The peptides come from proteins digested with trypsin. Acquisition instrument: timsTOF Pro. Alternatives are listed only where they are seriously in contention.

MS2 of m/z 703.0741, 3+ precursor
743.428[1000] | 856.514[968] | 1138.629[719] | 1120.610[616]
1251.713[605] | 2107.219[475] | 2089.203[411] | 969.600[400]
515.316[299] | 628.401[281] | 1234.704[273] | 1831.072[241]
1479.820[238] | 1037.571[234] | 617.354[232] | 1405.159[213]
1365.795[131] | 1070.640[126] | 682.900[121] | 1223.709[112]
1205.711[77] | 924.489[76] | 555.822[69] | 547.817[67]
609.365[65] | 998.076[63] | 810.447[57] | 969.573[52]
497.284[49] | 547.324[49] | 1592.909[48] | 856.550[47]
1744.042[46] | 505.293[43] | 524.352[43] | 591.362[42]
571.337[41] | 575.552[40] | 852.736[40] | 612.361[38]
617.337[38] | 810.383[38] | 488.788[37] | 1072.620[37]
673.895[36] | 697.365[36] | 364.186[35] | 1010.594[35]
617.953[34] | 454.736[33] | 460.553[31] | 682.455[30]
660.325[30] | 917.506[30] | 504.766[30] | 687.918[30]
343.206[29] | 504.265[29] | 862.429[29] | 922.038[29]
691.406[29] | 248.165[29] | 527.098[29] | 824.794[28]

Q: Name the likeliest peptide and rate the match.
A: IYSPHVLNLTLIDLPGITK
Est. probability: 99%

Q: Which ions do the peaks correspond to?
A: 248.165: y2, 515.316: y5, 628.401: y6, 743.428: y7, 856.514: y8, 969.600: y9, 1070.640: y10, 1744.042: y16, 1831.072: y17, 364.186: b3, 697.365: b6, 810.447: b7, 924.489: b8, 1037.571: b9, 1138.629: b10, 1251.713: b11, 682.900: b12++, 1479.820: b13, 1592.909: b14, 1120.610: b10-H2O, 1234.704: b11-NH3, 617.354: b11-H2O++, 673.895: b12-H2O++, 922.038: b17-NH3++, 1223.709: a11, 2107.219: precursor

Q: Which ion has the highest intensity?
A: The m/z 743.428 peak is y7, meaning the last 7 residues (DLPGITK), charge 1+.

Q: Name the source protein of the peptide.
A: Dynamin-2 (DNM2, A6H7I5), residues 124 to 142.